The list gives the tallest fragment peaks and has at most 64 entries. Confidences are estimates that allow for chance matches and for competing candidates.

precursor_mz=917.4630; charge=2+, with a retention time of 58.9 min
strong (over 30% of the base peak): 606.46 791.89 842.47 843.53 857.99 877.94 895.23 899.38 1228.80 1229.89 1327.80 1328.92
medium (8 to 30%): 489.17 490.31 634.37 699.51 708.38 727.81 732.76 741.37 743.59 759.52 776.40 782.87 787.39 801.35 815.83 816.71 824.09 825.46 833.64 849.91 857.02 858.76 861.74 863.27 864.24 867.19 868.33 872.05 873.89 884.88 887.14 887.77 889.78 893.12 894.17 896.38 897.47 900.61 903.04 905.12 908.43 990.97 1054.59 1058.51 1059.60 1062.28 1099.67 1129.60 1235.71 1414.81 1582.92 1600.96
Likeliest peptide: TKEQANAVSEAVVSSVNT
How sure: near certain, 99%
Modifications: none | Formula: C75H128N22O31 | Calculated monoisotopic mass: 1832.9116 Da | Error: -0.1 ppm | Cleavages seen: 9 of 17 | Cleavage: one end was not made by the enzyme | Order not fixed by the main ion series: K2-A7, S9-E10, S15-V16, N17-T18
Assignments: y5-17 = 490.31 | y6 = 606.46 | b7 = 743.59 | y8-17 = 759.52 | y8 = 776.40 | b8-17 = 825.46 | b8 = 842.47 | b8 iso1 = 843.53 | b17^2+ or y17-18^2+ = 857.99 | y17^2+ = 867.19 | p-18^2+ = 908.43 | b10 = 1058.51 | b10 iso1 = 1059.60 | b11 = 1129.60 | b12 = 1228.80 | b12 iso1 = 1229.89 | b13 = 1327.80 | b13 iso1 = 1328.92 | b14 = 1414.81 | b16-18 = 1582.92 | b16 = 1600.96

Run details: The sample is from Homo sapiens. Recorded for this sample: material: neurons. Proteins were subjected to digestion with trypsin. Instrument = LTQ Orbitrap Velos; fragmentation = CID. Fragment m/z values are accurate only to about 0.5.